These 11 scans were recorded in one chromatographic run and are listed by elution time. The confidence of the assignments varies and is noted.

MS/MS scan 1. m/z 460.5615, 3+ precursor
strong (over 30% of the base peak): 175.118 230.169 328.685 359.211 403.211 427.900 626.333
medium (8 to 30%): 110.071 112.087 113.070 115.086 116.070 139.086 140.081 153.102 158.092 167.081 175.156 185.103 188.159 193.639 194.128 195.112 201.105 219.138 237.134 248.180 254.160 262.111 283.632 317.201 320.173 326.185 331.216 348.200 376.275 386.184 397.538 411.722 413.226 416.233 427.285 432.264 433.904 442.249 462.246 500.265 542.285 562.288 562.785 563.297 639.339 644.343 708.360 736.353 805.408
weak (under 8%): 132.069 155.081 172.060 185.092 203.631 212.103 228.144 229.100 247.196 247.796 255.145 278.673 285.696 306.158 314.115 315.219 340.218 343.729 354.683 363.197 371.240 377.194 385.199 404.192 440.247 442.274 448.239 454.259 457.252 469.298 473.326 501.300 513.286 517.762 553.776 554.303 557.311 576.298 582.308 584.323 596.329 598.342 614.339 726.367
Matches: {"(+229.16)-ETPS(+79.97)PRPMR": "almost certain"}
Interpreted peaks: 230.17 is tag ion, 403.21 is y3, 175.12 is y1, 328.69 is y5(2+), 359.21 is b1, 427.90 is parent-H3PO4(3+), 626.33 is b4-H3PO4, 386.18 is y3-NH3, 432.26 is a2, 112.09 is immonium R-NH3, 331.22 is a1, 158.09 is y1-NH3, 254.16 is int PR, 320.17 is y5-NH3(2+), 542.29 is y4-NH3, 201.11 is int PM-CO, 639.34 is y5-NH3, 442.25 is b2-H2O, 411.72 is y7-H3PO4(2+), 462.25 is y8-H3PO4(2+), 385.20 is y3-H2O, 363.20 is y6-H3PO4(2+), 440.25 is b6-H3PO4(2+), 306.16 is y2, 229.10 is int PM, 557.31 is b3

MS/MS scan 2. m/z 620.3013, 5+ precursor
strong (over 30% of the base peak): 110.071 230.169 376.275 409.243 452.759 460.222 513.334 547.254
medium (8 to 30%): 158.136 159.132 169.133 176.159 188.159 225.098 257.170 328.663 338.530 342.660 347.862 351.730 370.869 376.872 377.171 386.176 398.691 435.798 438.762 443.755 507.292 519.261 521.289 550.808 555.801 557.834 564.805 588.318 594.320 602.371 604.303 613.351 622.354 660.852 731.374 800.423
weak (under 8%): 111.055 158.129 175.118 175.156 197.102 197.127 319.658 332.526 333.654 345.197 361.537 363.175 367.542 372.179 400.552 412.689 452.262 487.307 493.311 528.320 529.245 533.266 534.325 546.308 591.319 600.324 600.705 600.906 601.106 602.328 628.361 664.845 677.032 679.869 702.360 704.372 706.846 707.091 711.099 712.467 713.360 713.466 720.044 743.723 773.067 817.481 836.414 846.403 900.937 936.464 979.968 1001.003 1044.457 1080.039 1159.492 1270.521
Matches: {"(+229.16)-K(+229.16)DDSHSAEDS(+79.97)EDEK(+229.16)EDHK(+229.16)": "almost certain"}
Interpreted peaks: 110.07 is immonium H, 230.17 is tag ion, 409.24 is b3(2+), 452.76 is b4(2+), 376.28 is y1, 513.33 is y2, 521.29 is b5(2+), 376.87 is b6(3+), 225.10 is int SH, 257.17 is y2(2+), 564.81 is b6(2+), 347.86 is b5(3+), 351.73 is b2(2+), 557.83 is y5(2+), 622.35 is y6(2+), 731.37 is int EDEK(+229.16), 443.76 is b4-H2O(2+), 613.35 is y6-H2O(2+), 555.80 is b6-H2O(2+), 628.36 is y3, 679.87 is y7(2+), 979.97 is y13-H3PO4(2+), 817.48 is b3, 197.10 is int SH-CO, 600.32 is b7(2+), 836.41 is y10-H3PO4(2+), 600.91 is parent-H3PO4(5+) isotope, 591.32 is b7-H2O(2+), 900.94 is y11-H3PO4(2+), 664.85 is b8(2+), 601.11 is parent-H3PO4(5+) 2nd isotope, 713.36 is b9-H2O(2+), 600.71 is parent-H3PO4(5+), 400.55 is b7(3+), 487.31 is int EK(+229.16)

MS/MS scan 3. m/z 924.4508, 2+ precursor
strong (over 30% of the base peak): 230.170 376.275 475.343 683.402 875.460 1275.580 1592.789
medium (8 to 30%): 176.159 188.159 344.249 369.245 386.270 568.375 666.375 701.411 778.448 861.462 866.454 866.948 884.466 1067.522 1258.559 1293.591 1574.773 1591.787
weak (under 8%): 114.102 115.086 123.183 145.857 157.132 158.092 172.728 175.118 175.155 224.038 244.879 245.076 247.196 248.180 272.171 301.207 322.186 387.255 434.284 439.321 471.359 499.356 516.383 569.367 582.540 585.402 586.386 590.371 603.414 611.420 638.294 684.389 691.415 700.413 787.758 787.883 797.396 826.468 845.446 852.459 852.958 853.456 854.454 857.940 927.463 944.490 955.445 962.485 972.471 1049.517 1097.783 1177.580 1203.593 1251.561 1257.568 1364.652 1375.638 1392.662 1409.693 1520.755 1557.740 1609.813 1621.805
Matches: {"(+229.16)-RLS(+79.97)DC(+57.02)ESTDVK(+229.16)": "about even", "(+229.16)-RLSDC(+57.02)ES(+79.97)TDVK(+229.16)": "about even"}
Interpreted peaks (top candidate): 875.46 is parent-H3PO4(2+), 230.17 is tag ion, 475.34 is y2, 1275.58 is b9-H3PO4, 683.40 is b4-H3PO4, 376.28 is y1, 386.27 is b1, 1067.52 is y7, 568.38 is b3-H3PO4, 778.45 is y5, 691.42 is y4, 590.37 is y3, 1251.56 is y9-H3PO4, 972.47 is b6-H3PO4, 499.36 is b2, 1364.65 is y10-H3PO4, 638.29 is b9-H3PO4(2+), 471.36 is a2, 1049.52 is y7-H2O

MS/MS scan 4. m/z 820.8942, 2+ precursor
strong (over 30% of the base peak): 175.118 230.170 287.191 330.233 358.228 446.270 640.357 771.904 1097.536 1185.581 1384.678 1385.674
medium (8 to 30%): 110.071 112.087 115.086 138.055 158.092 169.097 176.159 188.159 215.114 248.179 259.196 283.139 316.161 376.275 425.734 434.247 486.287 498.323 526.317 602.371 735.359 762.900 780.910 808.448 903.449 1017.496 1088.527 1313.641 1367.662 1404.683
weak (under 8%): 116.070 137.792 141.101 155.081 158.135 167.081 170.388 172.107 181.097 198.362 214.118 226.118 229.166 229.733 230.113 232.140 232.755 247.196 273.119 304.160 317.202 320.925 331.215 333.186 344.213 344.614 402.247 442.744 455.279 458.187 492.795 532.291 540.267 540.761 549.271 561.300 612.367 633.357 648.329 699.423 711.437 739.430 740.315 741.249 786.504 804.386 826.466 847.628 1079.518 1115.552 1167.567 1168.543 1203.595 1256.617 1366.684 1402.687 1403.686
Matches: {"(+229.16)-GAPANVS(+79.97)SSDLTGR": "highly likely", "(+229.16)-GAPANVSS(+79.97)SDLTGR": "less likely"}
Interpreted peaks (top candidate): 230.17 is tag ion, 771.90 is parent-H3PO4(2+), 330.23 is a2, 446.27 is y4, 358.23 is b2, 1185.58 is y12-H3PO4, 287.19 is b1, 175.12 is y1, 1097.54 is b10-H3PO4, 640.36 is b5, 526.32 is b4, 259.20 is a1, 903.45 is y9-H3PO4, 283.14 is int PAN, 158.09 is y1-NH3, 1017.50 is y10-H3PO4, 498.32 is a4, 169.10 is int AP, 1088.53 is y11-H3PO4, 215.11 is y2-NH3, 808.45 is b7-H3PO4, 316.16 is y3-NH3, 735.36 is y7, 112.09 is immonium R-NH3, 232.14 is y2, 1256.62 is y13-H3PO4, 561.30 is y5, 141.10 is int AP-CO, 648.33 is y6, 612.37 is a5, 739.43 is b6, 711.44 is a6, 455.28 is b3, 333.19 is y3, 804.39 is y8-H3PO4, 214.12 is int NV

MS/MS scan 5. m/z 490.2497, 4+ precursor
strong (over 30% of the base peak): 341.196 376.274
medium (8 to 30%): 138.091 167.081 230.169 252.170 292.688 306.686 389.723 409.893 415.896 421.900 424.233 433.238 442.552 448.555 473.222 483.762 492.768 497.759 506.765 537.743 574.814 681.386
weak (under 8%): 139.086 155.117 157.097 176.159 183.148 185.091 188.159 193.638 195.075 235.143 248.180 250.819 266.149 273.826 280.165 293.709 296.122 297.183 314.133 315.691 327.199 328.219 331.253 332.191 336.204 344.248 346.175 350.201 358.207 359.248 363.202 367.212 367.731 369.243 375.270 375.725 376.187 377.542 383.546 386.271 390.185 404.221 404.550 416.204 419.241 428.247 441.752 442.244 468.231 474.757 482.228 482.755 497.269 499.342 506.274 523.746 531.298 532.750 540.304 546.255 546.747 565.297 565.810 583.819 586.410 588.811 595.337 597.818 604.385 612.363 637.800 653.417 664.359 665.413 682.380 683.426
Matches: {"(+229.16)-RPES(+79.97)PSEIS(+79.97)PIK(+229.16)": "almost certain"}
Interpreted peaks: 376.27 is y1, 341.20 is b4-H3PO4(2+), 497.76 is b7-H3PO4(2+), 473.22 is b6-H2O(2+), 230.17 is tag ion, 306.69 is b3(2+), 167.08 is int PS-H2O, 537.74 is b7-H2O(2+), 433.24 is b6-H3PO4(2+), 389.72 is b5-H3PO4(2+), 681.39 is b4-H3PO4, 546.75 is b7(2+), 386.27 is b1, 359.25 is y1-NH3, 586.41 is y3, 293.71 is y3(2+), 296.12 is int PSE-H2O, 595.34 is b3-NH3, 157.10 is int PS-CO, 637.80 is b9-H3PO4(2+), 314.13 is int PSE, 612.36 is b3, 193.64 is b1(2+), 482.23 is b6(2+), 185.09 is int PS, 390.19 is b4(2+), 328.22 is y4-H3PO4(2+)

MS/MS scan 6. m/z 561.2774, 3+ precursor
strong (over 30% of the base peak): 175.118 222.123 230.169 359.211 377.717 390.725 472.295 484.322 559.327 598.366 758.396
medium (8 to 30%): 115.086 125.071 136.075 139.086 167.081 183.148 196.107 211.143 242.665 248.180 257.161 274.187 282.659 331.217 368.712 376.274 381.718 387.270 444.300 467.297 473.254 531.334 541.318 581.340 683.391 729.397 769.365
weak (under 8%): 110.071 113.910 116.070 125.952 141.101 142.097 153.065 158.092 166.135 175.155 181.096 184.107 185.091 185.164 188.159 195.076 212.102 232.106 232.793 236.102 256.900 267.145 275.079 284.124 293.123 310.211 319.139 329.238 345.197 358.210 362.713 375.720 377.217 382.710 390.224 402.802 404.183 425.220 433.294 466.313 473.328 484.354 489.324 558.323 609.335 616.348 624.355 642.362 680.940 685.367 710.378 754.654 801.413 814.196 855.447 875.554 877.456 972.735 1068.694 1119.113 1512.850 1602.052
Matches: {"(+229.16)-ELSTS(+79.97)PC(+57.02)NPIVR": "highly likely", "(+229.16)-ELST(+79.97)SPC(+57.02)NPIVR": "less likely"}
Interpreted peaks (top candidate): 484.32 is y4, 559.33 is b3, 472.30 is b2, 359.21 is b1, 175.12 is y1, 230.17 is tag ion, 598.37 is y5, 758.40 is y6, 183.15 is int PI-CO, 729.40 is b5-H3PO4, 444.30 is a2, 211.14 is int PI, 467.30 is y4-NH3, 274.19 is y2, 541.32 is b3-H2O, 257.16 is y2-NH3, 531.33 is a3, 387.27 is y3, 581.34 is y5-NH3, 242.67 is y4(2+), 331.22 is a1, 310.21 is int PIV, 212.10 is int NP, 642.36 is b4-H2O, 855.45 is y7, 466.31 is y4-H2O, 184.11 is int NP-CO, 275.08 is int C(+57.02)N, 404.18 is y10(3+), 158.09 is y1-NH3

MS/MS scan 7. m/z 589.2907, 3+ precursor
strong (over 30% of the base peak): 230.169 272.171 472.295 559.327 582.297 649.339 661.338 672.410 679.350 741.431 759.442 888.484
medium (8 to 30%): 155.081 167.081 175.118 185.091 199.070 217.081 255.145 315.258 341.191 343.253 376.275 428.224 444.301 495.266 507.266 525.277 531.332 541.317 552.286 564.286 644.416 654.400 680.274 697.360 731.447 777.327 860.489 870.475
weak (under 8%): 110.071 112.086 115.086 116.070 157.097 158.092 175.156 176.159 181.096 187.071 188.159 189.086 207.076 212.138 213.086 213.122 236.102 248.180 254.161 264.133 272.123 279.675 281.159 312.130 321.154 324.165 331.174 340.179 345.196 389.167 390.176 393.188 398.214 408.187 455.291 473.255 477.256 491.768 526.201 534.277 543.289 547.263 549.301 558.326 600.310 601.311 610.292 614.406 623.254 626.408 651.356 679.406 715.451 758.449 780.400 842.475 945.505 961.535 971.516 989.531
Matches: {"(+229.16)-LESLSETPGPSS(+79.97)PR": "almost certain"}
Interpreted peaks: 559.33 is b3, 272.17 is y2, 679.35 is y7-H3PO4, 472.30 is b2, 759.44 is b5, 741.43 is b5-H2O, 672.41 is b4, 230.17 is tag ion, 582.30 is y6-H3PO4, 888.48 is b6, 343.25 is b1, 644.42 is a4, 175.12 is y1, 155.08 is int PG, 541.32 is b3-H2O, 531.33 is a3, 860.49 is a6, 525.28 is y5-H3PO4, 315.26 is a1, 654.40 is b4-H2O, 731.45 is a5, 255.15 is y2-NH3, 341.19 is y3-H3PO4, 217.08 is int ES, 680.27 is y6, 444.30 is a2, 777.33 is y7, 870.48 is b6-H2O, 428.22 is y4-H3PO4, 167.08 is int PS-H2O, 199.07 is int ES-H2O, 185.09 is int PS, 312.13 is y5(2+), 340.18 is y7-H3PO4(2+), 623.25 is y5, 189.09 is int ES-CO, 961.54 is a7, 989.53 is b7, 112.09 is immonium R-NH3, 526.20 is y4, 254.16 is y2-H2O, 780.40 is y8-H3PO4, 158.09 is y1-NH3, 157.10 is int PS-CO, 971.52 is b7-H2O, 389.17 is y7(2+)

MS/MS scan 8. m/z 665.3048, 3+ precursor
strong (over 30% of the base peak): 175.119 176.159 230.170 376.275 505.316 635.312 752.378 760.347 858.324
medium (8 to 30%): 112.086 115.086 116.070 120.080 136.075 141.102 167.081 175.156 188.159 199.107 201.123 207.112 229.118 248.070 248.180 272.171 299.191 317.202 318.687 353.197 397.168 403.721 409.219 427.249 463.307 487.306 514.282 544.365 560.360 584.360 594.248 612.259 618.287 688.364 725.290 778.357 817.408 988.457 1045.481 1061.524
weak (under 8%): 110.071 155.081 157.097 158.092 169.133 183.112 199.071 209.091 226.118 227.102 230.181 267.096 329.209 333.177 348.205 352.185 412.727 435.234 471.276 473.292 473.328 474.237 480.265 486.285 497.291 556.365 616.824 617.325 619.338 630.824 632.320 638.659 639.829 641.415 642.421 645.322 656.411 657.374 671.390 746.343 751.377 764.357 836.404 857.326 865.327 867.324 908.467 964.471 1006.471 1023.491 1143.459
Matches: {"(+229.16)-S(+79.97)QSMDIDGVSC(+57.02)EK(+229.16)": "almost certain"}
Interpreted peaks: 230.17 is tag ion, 376.28 is y1, 752.38 is y4, 858.32 is b5, 760.35 is b5-H3PO4, 505.32 is y2, 594.25 is b3-H2O, 427.25 is b2-H3PO4, 1045.48 is b8-H3PO4, 988.46 is b7-H3PO4, 487.31 is y2-H2O, 514.28 is b3-H3PO4, 612.26 is b3, 397.17 is b1, 725.29 is b4-H2O, 645.32 is b4-H3PO4, 908.47 is y6, 1143.46 is b8, 1006.47 is y7-NH3, 333.18 is y3(2+), 1023.49 is y7

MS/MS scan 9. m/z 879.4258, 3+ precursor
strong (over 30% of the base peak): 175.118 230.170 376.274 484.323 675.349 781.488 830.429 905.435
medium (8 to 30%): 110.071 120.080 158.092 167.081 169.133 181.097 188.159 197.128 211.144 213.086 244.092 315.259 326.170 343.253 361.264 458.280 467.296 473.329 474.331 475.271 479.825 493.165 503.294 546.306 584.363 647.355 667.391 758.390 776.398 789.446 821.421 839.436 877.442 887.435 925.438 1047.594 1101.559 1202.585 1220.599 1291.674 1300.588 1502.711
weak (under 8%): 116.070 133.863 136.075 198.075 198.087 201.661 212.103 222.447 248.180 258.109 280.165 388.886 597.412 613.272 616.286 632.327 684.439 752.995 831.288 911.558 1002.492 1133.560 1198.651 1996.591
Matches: {"(+229.16)-SGTAETEPVEQDS(+79.97)SQPSLPLVR": "about even", "(+229.16)-SGTAETEPVEQDSS(+79.97)QPSLPLVR": "about even"}
Interpreted peaks (top candidate): 230.17 is tag ion, 484.32 is y4, 781.49 is y7, 905.44 is b7, 675.35 is b5, 175.12 is y1, 776.40 is b6, 877.44 is a7, 546.31 is b4, 475.27 is b3, 887.44 is b7-H2O, 758.39 is b6-H2O, 1101.56 is b9, 158.09 is y1-NH3, 647.36 is a5, 467.30 is y4-NH3, 326.17 is int EPV, 684.44 is y6, 1002.49 is b8, 597.41 is y5

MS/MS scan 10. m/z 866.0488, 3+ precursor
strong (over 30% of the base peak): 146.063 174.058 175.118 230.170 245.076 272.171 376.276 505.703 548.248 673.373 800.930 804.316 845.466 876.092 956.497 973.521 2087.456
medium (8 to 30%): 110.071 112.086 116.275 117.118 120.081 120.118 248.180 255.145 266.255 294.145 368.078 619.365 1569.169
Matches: {"(+42.01)-MDEETRHS(+79.97)LEC(+57.02)IQANQIFPR": "more likely than not", "(+42.01)-MDEET(+79.97)RHSLEC(+57.02)IQANQIFPR": "less likely"}
Interpreted peaks (top candidate): 845.47 is y7, 146.06 is a1, 505.70 is b8-H3PO4(2+), 272.17 is y2, 956.50 is y8-NH3, 804.32 is b6, 175.12 is y1, 174.06 is b1, 973.52 is y8, 245.08 is int DE, 110.07 is immonium H, 112.09 is immonium R-NH3, 255.15 is y2-NH3, 120.08 is immonium F

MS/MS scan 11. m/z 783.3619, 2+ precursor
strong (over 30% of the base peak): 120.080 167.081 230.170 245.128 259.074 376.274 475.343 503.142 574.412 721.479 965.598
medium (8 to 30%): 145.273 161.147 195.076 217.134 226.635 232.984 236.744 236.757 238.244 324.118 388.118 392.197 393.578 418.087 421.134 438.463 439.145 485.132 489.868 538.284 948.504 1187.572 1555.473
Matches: {"(+42.01)-S(+79.97)M(+15.99)EDPFFVVK(+229.16)": "almost certain"}
Interpreted peaks: 376.27 is y1, 259.07 is b2-H3PO4, 475.34 is y2, 503.14 is b4-H3PO4, 721.48 is y4, 574.41 is y3, 120.08 is immonium F, 965.60 is y6, 230.17 is tag ion, 245.13 is int PF, 388.12 is b3-H3PO4, 217.13 is int PF-CO, 392.20 is int PFF

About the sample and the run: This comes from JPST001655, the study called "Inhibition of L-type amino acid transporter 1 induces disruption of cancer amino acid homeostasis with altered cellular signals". Sample organism: Homo sapiens. Sample details: material: biliary tract cancer cells; strain: KKU-055; time: 30 min; extract: Fe(III)-IMAC phosphopeptide enrichment. Cleavage enzyme: trypsin. The experiment used Q Exactive as its mass spectrometer.